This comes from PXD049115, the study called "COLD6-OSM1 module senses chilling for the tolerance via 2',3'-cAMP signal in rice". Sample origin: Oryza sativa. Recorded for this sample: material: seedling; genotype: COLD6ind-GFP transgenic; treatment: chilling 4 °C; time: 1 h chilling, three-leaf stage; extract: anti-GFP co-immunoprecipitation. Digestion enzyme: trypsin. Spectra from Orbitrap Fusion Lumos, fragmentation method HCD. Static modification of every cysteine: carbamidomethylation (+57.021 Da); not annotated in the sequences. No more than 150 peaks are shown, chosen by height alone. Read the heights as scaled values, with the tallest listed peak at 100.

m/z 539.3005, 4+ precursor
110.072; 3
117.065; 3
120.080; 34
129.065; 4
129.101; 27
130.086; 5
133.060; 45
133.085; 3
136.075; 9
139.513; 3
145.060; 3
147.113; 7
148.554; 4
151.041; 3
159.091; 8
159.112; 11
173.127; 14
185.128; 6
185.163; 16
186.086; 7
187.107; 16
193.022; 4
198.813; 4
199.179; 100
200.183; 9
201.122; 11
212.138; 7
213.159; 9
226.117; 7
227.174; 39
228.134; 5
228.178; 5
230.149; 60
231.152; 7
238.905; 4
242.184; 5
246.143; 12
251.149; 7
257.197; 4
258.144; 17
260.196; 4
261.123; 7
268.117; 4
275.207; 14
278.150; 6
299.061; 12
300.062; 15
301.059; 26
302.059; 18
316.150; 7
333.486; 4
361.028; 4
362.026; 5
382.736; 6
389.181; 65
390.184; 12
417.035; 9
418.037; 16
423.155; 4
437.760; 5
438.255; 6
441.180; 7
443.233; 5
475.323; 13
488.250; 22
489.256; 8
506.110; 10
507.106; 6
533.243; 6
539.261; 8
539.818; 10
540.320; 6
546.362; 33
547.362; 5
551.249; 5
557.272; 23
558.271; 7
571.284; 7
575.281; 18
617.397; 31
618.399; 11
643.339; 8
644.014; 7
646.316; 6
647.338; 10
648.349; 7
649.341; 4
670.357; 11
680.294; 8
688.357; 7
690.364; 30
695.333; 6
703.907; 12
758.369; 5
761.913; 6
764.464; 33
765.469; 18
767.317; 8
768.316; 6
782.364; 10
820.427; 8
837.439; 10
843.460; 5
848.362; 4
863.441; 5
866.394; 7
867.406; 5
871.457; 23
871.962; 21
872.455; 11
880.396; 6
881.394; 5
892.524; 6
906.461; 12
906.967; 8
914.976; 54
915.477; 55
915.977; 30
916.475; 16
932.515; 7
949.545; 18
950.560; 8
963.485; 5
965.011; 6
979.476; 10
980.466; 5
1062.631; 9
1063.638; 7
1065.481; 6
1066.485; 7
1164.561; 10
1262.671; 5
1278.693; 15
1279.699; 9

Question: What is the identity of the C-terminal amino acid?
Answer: K = lysine.

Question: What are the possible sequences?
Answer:
1) IIVSGYDKSEIGQFAASIKK | 99%

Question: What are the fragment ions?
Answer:
* 120.08 = imm. F
* 129.10 = y1-H2O
* 130.09 = y1-NH3
* 136.08 = imm. Y
* 147.11 = y1
* 159.11 = y4+++
* 199.18 = a2
* 200.18 = a2 isotope
* 227.17 = b2
* 228.18 = b2 isotope
* 257.20 = y2-H2O
* 275.21 = y2
* 382.74 = y7++
* 437.76 = y8-H2O++
* 438.26 = y8-NH3++
* 475.32 = y4
* 546.36 = y5
* 547.36 = y5 isotope
* 617.40 = y6
* 618.40 = y6 isotope
* 643.34 = y18+++
* 703.91 = y13++
* 764.46 = y7
* 765.47 = y7 isotope
* 871.46 = y16++
* 871.96 = y16++ isotope
* 892.52 = y8
* 906.46 = y17-NH3++
* 906.97 = y17-NH3++ isotope
* 914.98 = y17++
* 915.48 = y17++ isotope
* 915.98 = y17++ 2nd isotope
* 916.48 = y17++ 3rd isotope
* 932.52 = y9-NH3
* 949.55 = y9
* 1062.63 = y10
* 1063.64 = y10 isotope
* 1262.67 = b12
* 1278.69 = y12
* 1279.70 = y12 isotope